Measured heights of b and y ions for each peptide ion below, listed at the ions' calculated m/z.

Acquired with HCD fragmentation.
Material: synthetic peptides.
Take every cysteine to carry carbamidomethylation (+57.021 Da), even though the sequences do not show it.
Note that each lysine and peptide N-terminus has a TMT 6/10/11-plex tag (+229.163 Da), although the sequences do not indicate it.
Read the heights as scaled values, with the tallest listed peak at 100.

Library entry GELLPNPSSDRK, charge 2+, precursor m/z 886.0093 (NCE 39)
1) 287.192 → 12 [b1+]
2) 376.276 → 30 [y1+]
3) 416.234 → 85 [b2+]
4) 459.764 → 2 [y6++]
5) 529.318 → 100 [b3+]
6) 532.377 → 43 [y2+]
7) 565.312 → 13 [y8++]
8) 621.854 → 5 [y9++]
9) 642.402 → 67 [b4+]
10) 647.404 → 4 [y3+]
11) 678.396 → 3 [y10++]
12) 698.375 → 5 [b11++]
13) 734.436 → 3 [y4+]
14) 739.455 → 3 [b5+]
15) 821.468 → 2 [y5+]
16) 853.498 → 12 [b6+]
17) 918.521 → 18 [y6+]
18) 1032.564 → 3 [y7+]
19) 1129.616 → 49 [y8+]
20) 1239.642 → 6 [b10+]
21) 1242.700 → 9 [y9+]
22) 1355.784 → 6 [y10+]

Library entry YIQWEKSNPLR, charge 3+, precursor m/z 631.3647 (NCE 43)
1) 175.119 → 100 [y1+]
2) 288.203 → 3 [y2+]
3) 385.256 → 29 [y3+]
4) 393.234 → 76 [b1+]
5) 472.298 → 9 [y6++]
6) 499.299 → 10 [y4+]
7) 506.318 → 47 [b2+]
8) 586.331 → 16 [y5+]
9) 629.859 → 4 [y8++]
10) 634.376 → 51 [b3+]
11) 653.882 → 9 [b6++]
12) 693.888 → 6 [y9++]
13) 697.398 → 11 [b7++]
14) 750.430 → 9 [y10++]
15) 754.419 → 27 [b8++]
16) 820.456 → 12 [b4+]
17) 949.498 → 13 [b5+]
18) 1072.631 → 5 [y7+]
19) 1258.711 → 7 [y8+]

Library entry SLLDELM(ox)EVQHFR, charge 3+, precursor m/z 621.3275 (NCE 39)
1) 175.119 → 23 [y1+]
2) 230.127 → 7 [y3++]
3) 317.202 → 14 [b1+]
4) 322.187 → 26 [y2+]
5) 430.286 → 42 [b2+]
6) 459.246 → 29 [y3+]
7) 481.729 → 3 [y7++]
8) 543.370 → 35 [b3+]
9) 587.305 → 44 [y4+]
10) 658.397 → 100 [b4+]
11) 686.373 → 31 [y5+]
12) 787.440 → 96 [b5+]
13) 815.416 → 32 [y6+]
14) 900.524 → 22 [b6+]
15) 962.451 → 6 [y7+]
16) 1047.559 → 3 [b7+]

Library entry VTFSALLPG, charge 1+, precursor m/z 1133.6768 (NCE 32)
1) 173.092 → 1 [y2+]
2) 329.239 → 8 [b1+]
3) 430.286 → 7 [b2+]
4) 577.355 → 9 [b3+]
5) 664.387 → 21 [b4+]
6) 735.424 → 63 [b5+]
7) 848.508 → 100 [b6+]
8) 961.592 → 52 [b7+]

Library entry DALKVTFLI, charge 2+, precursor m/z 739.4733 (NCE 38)
1) 245.186 → 7 [y2+]
2) 345.197 → 19 [b1+]
3) 416.234 → 10 [b2+]
4) 443.792 → 32 [b4++]
5) 493.326 → 38 [b5++]
6) 529.318 → 12 [b3+]
7) 543.850 → 100 [b6++]
8) 617.384 → 71 [b7++]
9) 673.926 → 51 [b8++]
10) 949.628 → 7 [y6+]
11) 1062.712 → 6 [y7+]
12) 1133.750 → 11 [y8+]

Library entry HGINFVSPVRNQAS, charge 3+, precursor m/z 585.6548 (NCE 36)
1) 106.050 → 3 [y1+]
2) 177.087 → 2 [y2+]
3) 212.629 → 2 [b2++]
4) 269.171 → 4 [b3++]
5) 326.192 → 100 [b4++]
6) 367.229 → 7 [b1+]
7) 399.727 → 40 [b5++]
8) 424.251 → 14 [b2+]
9) 449.261 → 2 [b6++]
10) 492.777 → 3 [b7++]
11) 537.335 → 22 [b3+]
12) 575.290 → 3 [y5+]
13) 651.378 → 51 [b4+]
14) 666.357 → 4 [y12++]
15) 668.888 → 1 [b10++]
16) 674.358 → 3 [y6+]
17) 725.909 → 2 [b11++]
18) 771.411 → 46 [y7+]
19) 789.939 → 4 [b12++]
20) 798.446 → 23 [b5+]
21) 858.443 → 64 [y8+]
22) 897.514 → 4 [b6+]
23) 957.511 → 11 [y9+]
24) 984.546 → 1 [b7+]
25) 1104.580 → 2 [y10+]

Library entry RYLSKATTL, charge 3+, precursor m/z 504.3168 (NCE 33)
1) 132.102 → 53 [y1+]
2) 193.639 → 30 [b1++]
3) 233.150 → 100 [y2+]
4) 275.171 → 15 [b2++]
5) 331.713 → 9 [b3++]
6) 334.197 → 6 [y3+]
7) 375.229 → 13 [b4++]
8) 386.271 → 8 [b1+]
9) 553.858 → 26 [b5++]
10) 589.377 → 36 [b6++]
11) 639.900 → 55 [b7++]
12) 690.424 → 23 [b8++]
13) 762.492 → 9 [y5+]
14) 849.524 → 11 [y6+]
15) 962.608 → 6 [y7+]